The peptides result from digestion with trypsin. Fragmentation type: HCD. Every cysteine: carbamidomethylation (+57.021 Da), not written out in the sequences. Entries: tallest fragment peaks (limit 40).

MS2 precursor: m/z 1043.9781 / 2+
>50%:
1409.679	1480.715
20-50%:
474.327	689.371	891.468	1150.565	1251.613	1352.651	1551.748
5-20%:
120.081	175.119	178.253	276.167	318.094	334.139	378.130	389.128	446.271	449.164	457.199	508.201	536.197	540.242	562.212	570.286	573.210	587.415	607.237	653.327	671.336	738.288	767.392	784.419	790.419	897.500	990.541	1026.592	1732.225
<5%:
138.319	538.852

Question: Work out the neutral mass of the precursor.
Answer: The value is 2085.942 Da, the product of (m/z − 1.00728) and 2.

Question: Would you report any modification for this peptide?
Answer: No modifications to list.

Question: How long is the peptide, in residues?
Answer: Residue count: 20.

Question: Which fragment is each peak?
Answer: 175.12 (y_1); 276.17 (y_2); 446.27 (y_4); 689.37 (y_6); 790.42 (y_7); 891.47 (y_8); 990.54 (y_9); 1150.57 (y_10); 1251.61 (y_11); 1352.65 (y_12); 1409.68 (y_13); 1480.72 (y_14); 1551.75 (y_15); 389.13 (b_4); 536.20 (b_5); 607.24 (b_6); 508.20 (a_5); 318.09 (int SDD); 334.14 (int DFA); 378.13 (int DDF); 449.16 (int DDFA); 120.08 (imm(F))

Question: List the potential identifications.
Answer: ASDDFAAGTTCVTTGWGLTR
Conf.: high, 99%

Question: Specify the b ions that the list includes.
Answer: b4, b5 and b6.

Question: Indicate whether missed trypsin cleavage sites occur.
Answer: The peptide contains none.

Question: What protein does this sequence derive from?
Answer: Chymotrypsinogen A (P00766, Bos taurus), residues 126 to 145; it is shared, with other genes numbering 1.